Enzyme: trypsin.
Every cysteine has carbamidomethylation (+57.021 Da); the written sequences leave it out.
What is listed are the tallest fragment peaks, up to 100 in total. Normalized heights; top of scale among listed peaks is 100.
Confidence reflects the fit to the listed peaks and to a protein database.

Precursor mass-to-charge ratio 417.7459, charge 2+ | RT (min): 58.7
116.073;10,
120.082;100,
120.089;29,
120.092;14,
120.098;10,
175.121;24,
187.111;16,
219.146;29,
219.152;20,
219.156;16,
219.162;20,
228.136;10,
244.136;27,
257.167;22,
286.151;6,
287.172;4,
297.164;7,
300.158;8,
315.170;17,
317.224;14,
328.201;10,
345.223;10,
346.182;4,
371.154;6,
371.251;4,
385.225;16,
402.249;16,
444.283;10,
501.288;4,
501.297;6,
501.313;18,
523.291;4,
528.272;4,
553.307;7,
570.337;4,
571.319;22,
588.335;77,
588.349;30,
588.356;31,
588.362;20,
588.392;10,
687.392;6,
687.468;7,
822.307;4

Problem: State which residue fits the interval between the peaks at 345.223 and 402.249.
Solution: They sit 57.026 apart, and that matches glycine (G) (residue mass 57.021).

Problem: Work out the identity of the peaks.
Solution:
y1 175.121
y3 345.223
y4 402.249
y5 501.313
y6 588.349
y3-NH3 328.201
y4-NH3 385.225
y6-H2O 570.337
y6-NH3 571.319
a2 219.152
int. VGA 228.136
int. SVGA 315.170
immonium F 120.082

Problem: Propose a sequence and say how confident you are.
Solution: FVSVGAVR 0.99

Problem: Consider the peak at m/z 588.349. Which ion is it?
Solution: m/z 588.349 is y6: the last 6 residues (SVGAVR), charge 1+.